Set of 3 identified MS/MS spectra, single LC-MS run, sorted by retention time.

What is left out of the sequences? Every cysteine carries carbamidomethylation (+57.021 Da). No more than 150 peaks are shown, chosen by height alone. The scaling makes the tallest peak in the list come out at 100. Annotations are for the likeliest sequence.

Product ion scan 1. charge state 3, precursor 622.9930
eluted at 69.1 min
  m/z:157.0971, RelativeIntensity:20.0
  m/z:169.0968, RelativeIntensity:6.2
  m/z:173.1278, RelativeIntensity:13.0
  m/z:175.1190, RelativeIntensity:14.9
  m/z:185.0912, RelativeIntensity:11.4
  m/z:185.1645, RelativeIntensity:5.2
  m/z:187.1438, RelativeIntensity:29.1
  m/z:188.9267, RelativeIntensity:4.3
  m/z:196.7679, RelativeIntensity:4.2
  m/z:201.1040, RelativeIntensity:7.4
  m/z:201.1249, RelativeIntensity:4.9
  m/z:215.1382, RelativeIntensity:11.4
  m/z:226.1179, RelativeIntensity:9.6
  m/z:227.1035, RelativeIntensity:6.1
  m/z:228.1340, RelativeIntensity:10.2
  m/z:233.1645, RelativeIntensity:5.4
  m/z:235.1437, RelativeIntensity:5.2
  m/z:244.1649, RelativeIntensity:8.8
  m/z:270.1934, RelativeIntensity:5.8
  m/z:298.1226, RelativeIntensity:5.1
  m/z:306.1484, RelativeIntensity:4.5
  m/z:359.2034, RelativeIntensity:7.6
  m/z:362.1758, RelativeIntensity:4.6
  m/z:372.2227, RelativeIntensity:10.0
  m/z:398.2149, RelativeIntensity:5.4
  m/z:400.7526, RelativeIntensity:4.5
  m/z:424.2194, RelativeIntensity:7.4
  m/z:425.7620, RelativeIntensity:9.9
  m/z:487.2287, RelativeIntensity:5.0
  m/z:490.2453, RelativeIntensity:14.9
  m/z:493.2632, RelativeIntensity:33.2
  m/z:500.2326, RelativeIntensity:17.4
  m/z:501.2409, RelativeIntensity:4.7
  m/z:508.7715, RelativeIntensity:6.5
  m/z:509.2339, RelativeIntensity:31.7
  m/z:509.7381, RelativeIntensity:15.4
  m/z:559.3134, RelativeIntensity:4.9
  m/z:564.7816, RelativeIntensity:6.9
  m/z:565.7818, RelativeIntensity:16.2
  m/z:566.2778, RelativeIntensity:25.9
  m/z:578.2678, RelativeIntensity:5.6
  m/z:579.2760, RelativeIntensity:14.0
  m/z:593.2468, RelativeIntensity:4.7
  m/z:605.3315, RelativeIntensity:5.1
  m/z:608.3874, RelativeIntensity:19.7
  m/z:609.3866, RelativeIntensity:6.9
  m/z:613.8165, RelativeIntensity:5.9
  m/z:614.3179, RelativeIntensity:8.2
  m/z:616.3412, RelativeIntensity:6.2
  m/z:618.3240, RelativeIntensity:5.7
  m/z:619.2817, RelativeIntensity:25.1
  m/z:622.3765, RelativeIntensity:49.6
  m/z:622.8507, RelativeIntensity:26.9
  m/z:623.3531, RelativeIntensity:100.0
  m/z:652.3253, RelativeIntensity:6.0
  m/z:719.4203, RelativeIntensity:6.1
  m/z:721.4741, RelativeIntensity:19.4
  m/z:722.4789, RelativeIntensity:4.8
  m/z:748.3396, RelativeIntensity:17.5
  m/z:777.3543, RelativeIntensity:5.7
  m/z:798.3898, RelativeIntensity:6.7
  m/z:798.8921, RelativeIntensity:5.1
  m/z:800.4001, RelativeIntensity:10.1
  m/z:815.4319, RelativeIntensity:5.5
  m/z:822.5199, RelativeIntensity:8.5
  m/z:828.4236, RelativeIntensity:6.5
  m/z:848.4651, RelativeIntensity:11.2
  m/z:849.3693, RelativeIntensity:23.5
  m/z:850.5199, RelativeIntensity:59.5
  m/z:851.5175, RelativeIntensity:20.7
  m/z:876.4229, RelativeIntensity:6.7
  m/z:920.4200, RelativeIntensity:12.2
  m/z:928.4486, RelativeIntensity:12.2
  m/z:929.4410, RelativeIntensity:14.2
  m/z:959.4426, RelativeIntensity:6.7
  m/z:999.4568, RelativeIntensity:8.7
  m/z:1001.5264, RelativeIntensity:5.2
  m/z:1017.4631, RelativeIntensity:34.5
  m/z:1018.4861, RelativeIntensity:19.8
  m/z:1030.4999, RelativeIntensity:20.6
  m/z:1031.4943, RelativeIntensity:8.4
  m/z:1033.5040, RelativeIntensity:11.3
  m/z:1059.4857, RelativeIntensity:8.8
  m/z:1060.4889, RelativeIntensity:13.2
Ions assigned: [(175.1190, "y1 +R"), (359.2034, "y3 +PS"), (490.2453, "y4 +M"), (619.2817, "y5 +E"), (748.3396, "y6 +E"), (849.3693, "y7 +T"), (920.4200, "y8 +A"), (1017.4631, "y9 +P"), (509.2339, "y9 2+"), (270.1934, "b2 +LR"), (608.3874, "b5 +PQL"), (721.4741, "b6 +L"), (850.5199, "b7 +E"), (425.7620, "b7 2+"), (999.4568, "y9-H2O"), (500.2326, "y9-H2O 2+"), (616.3412, "b11-NH3 2+"), (822.5199, "a7"), (509.7381, "y9 2+ M+1"), (609.3866, "b5 M+1"), (722.4789, "b6 M+1"), (851.5175, "b7 M+1")]
Peptide candidates:
- LRPQLLEPATEEMPSR: 0.99

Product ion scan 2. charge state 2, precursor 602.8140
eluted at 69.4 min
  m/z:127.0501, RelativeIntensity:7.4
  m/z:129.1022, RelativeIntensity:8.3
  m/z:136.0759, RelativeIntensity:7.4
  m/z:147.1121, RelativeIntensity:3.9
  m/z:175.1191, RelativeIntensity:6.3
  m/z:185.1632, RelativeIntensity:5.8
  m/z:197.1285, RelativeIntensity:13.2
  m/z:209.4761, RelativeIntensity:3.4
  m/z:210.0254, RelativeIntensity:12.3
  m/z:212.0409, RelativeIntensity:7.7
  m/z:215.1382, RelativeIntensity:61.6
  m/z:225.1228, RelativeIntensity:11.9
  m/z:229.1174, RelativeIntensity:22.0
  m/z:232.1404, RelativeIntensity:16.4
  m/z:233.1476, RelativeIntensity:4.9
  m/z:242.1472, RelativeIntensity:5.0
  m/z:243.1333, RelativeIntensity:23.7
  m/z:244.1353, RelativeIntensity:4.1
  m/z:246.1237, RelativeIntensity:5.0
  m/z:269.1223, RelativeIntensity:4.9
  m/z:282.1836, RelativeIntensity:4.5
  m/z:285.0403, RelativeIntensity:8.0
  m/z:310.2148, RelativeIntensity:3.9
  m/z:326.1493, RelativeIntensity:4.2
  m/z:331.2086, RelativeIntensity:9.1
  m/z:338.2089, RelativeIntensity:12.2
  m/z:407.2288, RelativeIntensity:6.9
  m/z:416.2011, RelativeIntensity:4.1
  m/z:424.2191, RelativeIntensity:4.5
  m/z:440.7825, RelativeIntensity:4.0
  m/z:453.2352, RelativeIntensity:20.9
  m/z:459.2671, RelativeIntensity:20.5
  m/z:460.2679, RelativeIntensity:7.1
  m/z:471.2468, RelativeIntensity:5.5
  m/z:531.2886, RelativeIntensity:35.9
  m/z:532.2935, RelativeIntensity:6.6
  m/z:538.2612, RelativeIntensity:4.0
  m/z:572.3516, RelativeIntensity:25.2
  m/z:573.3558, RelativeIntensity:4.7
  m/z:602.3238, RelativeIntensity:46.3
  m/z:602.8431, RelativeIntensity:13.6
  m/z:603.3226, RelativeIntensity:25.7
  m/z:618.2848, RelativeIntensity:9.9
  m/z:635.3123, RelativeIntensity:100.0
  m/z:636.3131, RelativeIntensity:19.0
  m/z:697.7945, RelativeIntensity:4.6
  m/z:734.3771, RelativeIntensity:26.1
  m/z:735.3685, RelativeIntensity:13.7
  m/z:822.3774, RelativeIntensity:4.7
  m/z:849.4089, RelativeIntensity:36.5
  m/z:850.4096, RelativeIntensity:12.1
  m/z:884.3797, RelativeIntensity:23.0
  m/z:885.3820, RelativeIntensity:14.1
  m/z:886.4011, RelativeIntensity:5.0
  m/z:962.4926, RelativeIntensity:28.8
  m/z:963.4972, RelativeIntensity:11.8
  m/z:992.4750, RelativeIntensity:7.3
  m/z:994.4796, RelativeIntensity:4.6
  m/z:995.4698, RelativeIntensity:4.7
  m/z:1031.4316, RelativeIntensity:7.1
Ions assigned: [(147.1121, "y1 +K"), (424.2191, "y3 +NY"), (538.2612, "y4 +N"), (635.3123, "y5 +P"), (734.3771, "y6 +V"), (849.4089, "y7 +D"), (962.4926, "y8 +L"), (243.1333, "b2 +EL"), (471.2468, "b4 +LD"), (129.1022, "y1-H2O"), (618.2848, "y5-NH3"), (416.2011, "y7-H2O 2+"), (225.1228, "b2-H2O"), (338.2089, "b3-H2O"), (453.2352, "b4-H2O"), (215.1382, "a2"), (197.1285, "VP internal"), (229.1174, "LD internal"), (136.0759, "imm. Y"), (244.1353, "b2 M+1"), (636.3131, "y5 M+1"), (850.4096, "y7 M+1"), (963.4972, "y8 M+1")]
Peptide candidates:
- ELLDVPNNYK: 0.99

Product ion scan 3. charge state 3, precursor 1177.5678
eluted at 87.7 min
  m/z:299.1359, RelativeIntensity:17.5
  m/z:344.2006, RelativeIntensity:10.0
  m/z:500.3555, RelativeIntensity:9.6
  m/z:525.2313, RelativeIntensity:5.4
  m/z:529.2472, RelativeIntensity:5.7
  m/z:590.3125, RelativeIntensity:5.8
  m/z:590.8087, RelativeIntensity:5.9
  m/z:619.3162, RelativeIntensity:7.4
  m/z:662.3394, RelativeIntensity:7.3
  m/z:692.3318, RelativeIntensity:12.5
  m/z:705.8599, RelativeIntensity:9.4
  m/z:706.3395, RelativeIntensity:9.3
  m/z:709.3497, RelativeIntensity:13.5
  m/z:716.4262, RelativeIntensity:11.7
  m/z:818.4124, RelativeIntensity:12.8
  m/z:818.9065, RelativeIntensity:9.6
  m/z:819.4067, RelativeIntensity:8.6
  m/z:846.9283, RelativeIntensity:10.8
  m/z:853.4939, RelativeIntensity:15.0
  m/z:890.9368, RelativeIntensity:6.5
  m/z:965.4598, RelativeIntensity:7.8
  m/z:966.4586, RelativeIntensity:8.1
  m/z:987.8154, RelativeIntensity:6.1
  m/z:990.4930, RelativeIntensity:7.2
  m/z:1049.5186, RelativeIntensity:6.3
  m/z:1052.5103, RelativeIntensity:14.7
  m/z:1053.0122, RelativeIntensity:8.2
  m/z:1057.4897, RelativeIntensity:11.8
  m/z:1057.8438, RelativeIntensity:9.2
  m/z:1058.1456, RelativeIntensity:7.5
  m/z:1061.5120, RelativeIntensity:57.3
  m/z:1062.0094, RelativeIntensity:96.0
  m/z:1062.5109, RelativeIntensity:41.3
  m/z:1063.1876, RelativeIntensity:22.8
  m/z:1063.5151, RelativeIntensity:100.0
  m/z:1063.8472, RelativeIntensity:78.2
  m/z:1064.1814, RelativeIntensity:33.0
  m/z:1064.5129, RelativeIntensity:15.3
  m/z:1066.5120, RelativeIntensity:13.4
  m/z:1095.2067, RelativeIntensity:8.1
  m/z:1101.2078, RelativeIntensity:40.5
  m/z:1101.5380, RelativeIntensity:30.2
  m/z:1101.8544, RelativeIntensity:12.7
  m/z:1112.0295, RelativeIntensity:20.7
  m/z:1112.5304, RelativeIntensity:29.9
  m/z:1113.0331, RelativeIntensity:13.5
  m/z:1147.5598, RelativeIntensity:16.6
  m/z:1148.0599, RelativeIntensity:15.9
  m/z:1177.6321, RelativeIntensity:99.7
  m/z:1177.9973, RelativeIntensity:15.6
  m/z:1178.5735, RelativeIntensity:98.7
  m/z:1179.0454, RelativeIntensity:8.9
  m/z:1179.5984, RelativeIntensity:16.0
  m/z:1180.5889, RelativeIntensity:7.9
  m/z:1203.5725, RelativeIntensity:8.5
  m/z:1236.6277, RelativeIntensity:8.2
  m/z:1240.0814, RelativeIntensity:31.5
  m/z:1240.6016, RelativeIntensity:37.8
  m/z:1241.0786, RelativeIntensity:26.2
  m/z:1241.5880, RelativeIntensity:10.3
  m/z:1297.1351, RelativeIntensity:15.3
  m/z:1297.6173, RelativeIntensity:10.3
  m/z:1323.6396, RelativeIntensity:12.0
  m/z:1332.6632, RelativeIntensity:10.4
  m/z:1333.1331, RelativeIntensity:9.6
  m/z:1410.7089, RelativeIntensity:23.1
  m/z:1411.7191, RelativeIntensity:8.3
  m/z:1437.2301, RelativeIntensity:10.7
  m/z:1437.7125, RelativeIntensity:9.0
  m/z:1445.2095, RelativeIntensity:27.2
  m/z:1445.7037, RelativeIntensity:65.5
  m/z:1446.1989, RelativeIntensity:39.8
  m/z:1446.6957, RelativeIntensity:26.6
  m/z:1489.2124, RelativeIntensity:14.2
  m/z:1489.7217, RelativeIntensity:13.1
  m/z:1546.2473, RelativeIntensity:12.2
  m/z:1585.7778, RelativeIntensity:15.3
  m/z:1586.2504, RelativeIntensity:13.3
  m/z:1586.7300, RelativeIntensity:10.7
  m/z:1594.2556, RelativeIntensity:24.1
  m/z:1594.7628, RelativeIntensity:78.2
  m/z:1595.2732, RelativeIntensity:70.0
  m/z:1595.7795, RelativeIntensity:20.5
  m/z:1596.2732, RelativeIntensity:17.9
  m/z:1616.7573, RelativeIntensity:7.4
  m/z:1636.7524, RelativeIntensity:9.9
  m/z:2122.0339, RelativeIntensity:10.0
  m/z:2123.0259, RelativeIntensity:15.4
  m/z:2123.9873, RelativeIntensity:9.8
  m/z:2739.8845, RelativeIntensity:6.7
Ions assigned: [(500.3555, "y4"), (716.4262, "y6 +SE"), (853.4939, "y7 +H"), (1179.5984, "y11"), (590.3125, "y11 2+"), (1236.6277, "y12 +G"), (1323.6396, "y13 +S"), (662.3394, "y13 2+"), (1410.7089, "y14 +S"), (705.8599, "y14 2+"), (818.4124, "y17 2+ +PGA"), (846.9283, "y18 2+ +G"), (2122.0339, "y23"), (1061.5120, "y23 2+"), (1112.0295, "y24 2+ +T"), (1147.5598, "y25 2+ +A"), (1240.0814, "y27 2+ +GQ"), (1445.2095, "y31 2+"), (1594.2556, "y34 2+ +PNS"), (1063.1876, "y34 3+"), (344.2006, "b3 +VML"), (1052.5103, "y23-H2O 2+"), (1585.7778, "y34-NH3 2+"), (299.1359, "PNS internal"), (525.2313, "PNSPE internal"), (590.8087, "y11 2+ M+1"), (818.9065, "y17 2+ M+1"), (819.4067, "y17 2+ M+2"), (1053.0122, "y23-H2O 2+ M+1"), (1062.0094, "y23 2+ M+1"), (1062.5109, "y23 2+ M+2"), (1112.5304, "y24 2+ M+1"), (1113.0331, "y24 2+ M+2"), (1148.0599, "y25 2+ M+1"), (1411.7191, "y14 M+1"), (1445.7037, "y31 2+ M+1"), (1446.1989, "y31 2+ M+2"), (1446.6957, "y31 2+ M+3"), (1594.7628, "y34 2+ M+1"), (1595.2732, "y34 2+ M+2"), (1595.7795, "y34 2+ M+3"), (2123.0259, "y23 M+1")]
Peptide candidates:
- VMLPNSPEALGQATPGTSSGPGASSGPGGDHSELIVR: 0.90

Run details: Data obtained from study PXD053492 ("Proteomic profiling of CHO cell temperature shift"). The sample was taken from Cricetulus griseus. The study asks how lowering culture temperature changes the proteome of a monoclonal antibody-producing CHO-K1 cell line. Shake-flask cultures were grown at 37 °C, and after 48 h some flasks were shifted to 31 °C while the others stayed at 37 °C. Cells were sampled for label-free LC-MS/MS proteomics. Experimental condition: strain: CHO-K1 (monoclonal antibody producing); material: cells; medium: SFM-II; treatment: temperature shift to 31 °C. Proteolysis was carried out with trypsin. Instrument used: Orbitrap Eclipse. Fragmentation used: HCD.